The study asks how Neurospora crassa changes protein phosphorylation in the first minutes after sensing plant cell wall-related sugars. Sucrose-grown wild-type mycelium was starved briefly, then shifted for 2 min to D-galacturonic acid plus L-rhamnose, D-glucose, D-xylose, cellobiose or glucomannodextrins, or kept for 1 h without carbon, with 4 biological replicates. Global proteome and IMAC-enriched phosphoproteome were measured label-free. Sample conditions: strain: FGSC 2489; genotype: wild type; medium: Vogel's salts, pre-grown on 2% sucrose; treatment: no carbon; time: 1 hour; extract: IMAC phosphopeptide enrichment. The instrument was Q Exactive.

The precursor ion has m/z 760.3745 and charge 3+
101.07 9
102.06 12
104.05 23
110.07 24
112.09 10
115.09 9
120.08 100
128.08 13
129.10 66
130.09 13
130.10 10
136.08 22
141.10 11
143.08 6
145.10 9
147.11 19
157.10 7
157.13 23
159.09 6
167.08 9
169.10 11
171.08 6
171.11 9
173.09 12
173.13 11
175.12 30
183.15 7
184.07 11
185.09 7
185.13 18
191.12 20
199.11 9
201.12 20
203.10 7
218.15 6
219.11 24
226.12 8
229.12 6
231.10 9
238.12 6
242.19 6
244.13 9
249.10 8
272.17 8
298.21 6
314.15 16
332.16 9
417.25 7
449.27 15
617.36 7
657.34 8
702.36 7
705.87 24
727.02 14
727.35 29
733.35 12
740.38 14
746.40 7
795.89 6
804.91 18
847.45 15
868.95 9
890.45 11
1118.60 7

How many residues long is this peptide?
Length: 20 residues.

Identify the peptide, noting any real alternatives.
LSMLKES[+79.9663]PASEEPTTAVRPR
Reliability: secure
Not ruled out: none in contention

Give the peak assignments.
{"y1": 175.12, "y2": 272.17, "y8^2": 449.27, "y12^2": 657.34, "y13^2": 705.87, "b2": 201.12, "b3": 332.16, "y14-98^2": 740.38, "y15-98^2": 804.91, "y16-98^2": 868.95, "b3-18": 314.15, "a2": 173.13, "imm. E": 102.06, "imm. M": 104.05, "imm. R-17": 112.09}